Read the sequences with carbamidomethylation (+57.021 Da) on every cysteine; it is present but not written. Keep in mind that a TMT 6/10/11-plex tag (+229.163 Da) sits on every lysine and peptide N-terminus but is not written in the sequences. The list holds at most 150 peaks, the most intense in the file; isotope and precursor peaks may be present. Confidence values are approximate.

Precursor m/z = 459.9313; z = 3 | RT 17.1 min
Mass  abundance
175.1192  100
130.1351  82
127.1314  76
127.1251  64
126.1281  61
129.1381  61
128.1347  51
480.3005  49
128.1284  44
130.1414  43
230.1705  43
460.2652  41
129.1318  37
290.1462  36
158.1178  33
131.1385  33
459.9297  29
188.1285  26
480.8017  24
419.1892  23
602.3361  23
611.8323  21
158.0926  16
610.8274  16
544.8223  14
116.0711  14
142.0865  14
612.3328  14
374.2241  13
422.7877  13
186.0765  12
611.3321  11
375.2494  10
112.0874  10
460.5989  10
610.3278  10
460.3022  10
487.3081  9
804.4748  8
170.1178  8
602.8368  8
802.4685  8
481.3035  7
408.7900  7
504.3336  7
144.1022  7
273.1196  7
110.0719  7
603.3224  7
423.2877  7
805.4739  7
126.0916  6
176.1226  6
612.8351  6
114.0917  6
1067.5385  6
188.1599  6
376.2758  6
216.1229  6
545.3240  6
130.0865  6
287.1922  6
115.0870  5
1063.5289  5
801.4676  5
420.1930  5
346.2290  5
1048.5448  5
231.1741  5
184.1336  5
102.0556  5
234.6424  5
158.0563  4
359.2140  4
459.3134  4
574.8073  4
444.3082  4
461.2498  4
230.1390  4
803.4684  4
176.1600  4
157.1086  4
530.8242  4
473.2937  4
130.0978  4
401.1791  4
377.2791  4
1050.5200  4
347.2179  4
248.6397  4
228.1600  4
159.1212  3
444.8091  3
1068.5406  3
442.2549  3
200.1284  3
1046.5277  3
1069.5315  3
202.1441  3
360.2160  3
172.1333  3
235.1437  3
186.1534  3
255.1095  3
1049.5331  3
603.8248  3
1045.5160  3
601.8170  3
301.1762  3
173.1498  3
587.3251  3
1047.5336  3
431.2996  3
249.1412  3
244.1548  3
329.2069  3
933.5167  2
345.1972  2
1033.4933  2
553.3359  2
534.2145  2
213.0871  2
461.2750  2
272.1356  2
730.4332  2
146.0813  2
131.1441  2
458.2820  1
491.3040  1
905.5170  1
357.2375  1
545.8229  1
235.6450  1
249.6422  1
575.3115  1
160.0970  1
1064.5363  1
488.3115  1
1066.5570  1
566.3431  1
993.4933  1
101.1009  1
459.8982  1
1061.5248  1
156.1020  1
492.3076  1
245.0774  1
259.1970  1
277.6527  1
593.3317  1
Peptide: GSLKDEDR
ID confidence: 99%
Next best: none in contention
Modifications: only the fixed ones
Mass error: +4.0 ppm
Cleavages seen: 7 of 7
Source protein: NADH dehydrogenase [ubiquinone] flavoprotein 1, mitochondrial (Ndufv1, Q91YT0)
Residues: 33-40
Labelled peaks: imm. E 102.0556, imm. R-NH3 112.0874, reporter ion 126.1281, reporter ion 127.1251, reporter ion 127.1314, reporter ion 128.1284, reporter ion 128.1347, reporter ion 129.1318, reporter ion 129.1381, reporter ion 130.1351, reporter ion 130.1414, reporter ion 131.1385, reporter ion 131.1441, y1-H2O 157.1086, y1-NH3 158.0926, y1 175.1192, y1 isotope 176.1226, intact tag 230.1705, intact tag isotope 231.1741, int DE 245.0774, a1 259.1970, y2-H2O 272.1356, y2-NH3 273.1196, b1 287.1922, y2 290.1462, a2 346.2290, b2 374.2241, y3-H2O 401.1791, y3 419.1892, y3 isotope 420.1930, b4^2 422.7877, b4^2 isotope 423.2877, precursor^3 459.9297, precursor^3 isotope 460.2652, precursor^3 2nd isotope 460.5989, int KD 473.2937, b5^2 480.3005, b5^2 isotope 480.8017, b5^2 2nd isotope 481.3035, b3 487.3081, b3 isotope 488.3115, y4 534.2145, b6^2 544.8223, b6^2 isotope 545.3240, b6^2 2nd isotope 545.8229, b7-H2O^2 593.3317, b7^2 602.3361, b7^2 isotope 602.8368

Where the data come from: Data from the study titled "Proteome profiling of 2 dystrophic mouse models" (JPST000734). Source species: Mus musculus. Recorded for this sample: strain: C57BL/6 background; material: tibialis anterior muscle; health: mixed: healthy and Duchenne muscular dystrophy models; time: 80 weeks of age; multiplexed genotypes: wild type, mdx, mdx52 (3 mice each); fraction: IEF fraction 58. The digesting enzyme was trypsin. Instrument used: Q Exactive. Fragmentation used: HCD.